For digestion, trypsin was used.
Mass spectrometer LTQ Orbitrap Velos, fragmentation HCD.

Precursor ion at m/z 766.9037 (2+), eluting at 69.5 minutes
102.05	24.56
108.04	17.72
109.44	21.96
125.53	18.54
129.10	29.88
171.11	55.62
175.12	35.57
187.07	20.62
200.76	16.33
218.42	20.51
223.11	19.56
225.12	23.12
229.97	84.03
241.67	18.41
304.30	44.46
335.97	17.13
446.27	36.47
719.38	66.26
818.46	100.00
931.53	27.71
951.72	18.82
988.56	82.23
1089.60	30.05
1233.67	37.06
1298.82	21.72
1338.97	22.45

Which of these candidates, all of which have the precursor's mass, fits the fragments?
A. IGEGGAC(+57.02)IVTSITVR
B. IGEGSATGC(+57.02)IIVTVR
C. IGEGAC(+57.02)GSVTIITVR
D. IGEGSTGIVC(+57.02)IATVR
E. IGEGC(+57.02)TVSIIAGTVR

Answer: D
Matched b and y fragment ions: 3 for A, 4 for B, 3 for C, 9 for D and 3 for E.

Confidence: 99%
What each peak is:
immonium E: 102.05
b2: 171.11
y1: 175.12
internal GE: 187.07
y4: 446.27
y6: 719.38
y7: 818.46
y8: 931.53
y9: 988.56
y10: 1089.60
y12: 1233.67